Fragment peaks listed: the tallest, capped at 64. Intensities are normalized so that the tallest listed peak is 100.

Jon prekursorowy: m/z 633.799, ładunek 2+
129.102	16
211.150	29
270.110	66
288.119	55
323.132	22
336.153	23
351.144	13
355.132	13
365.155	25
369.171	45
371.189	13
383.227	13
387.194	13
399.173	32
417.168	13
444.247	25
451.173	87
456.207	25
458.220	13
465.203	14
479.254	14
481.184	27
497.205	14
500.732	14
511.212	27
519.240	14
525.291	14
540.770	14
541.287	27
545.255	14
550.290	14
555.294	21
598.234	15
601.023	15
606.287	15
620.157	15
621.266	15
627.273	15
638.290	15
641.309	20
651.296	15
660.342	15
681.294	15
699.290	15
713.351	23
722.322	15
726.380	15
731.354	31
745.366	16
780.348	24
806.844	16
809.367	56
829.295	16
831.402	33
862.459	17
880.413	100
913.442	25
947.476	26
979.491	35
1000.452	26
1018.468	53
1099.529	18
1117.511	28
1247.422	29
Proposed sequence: DATVASEKESVM, 0.99
Molecular formula: C51H87N13O22S
Monoisotopic mass: 1265.5809 Da
Intensity explained: 42%
Bond coverage: 9 of 11
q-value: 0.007
Source protein: Neutral amino acid transporter B(0) (SLC1A5, Q15758)
Protein positions: 530-541
Annotation: y3 (336.153), y4 (465.203), y6 (722.322), y7 (809.367), y8 (880.413), y9 (979.491), y10 2+ (540.770), b3 (288.119), b4 (387.194), b5 (458.220), b6 (545.255), b10 (1018.468), b11 (1117.511), b3-H2O (270.110), b4-H2O (369.171), b9-H2O (913.442), b10-H2O (1000.452), b10-H2O 2+ (500.732), b11-H2O (1099.529), internal KESV (444.247)

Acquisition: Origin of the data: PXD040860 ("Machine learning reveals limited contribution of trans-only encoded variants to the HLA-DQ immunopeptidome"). The sample was obtained from Homo sapiens. Sample conditions: run type: fraction series; strain: IHW09093; material: HLA-homozygous B lymphoblastoid cells; medium: RPMI with 15% fetal bovine serum and sodium pyruvate; extract: HLA-DQ-bound peptides (SPVL3 antibody affinity eluate); fraction: RP-HPLC fraction 16. The peptides under study were measured in the absence of a protease digestion step. The instrument used was TripleTOF 5600.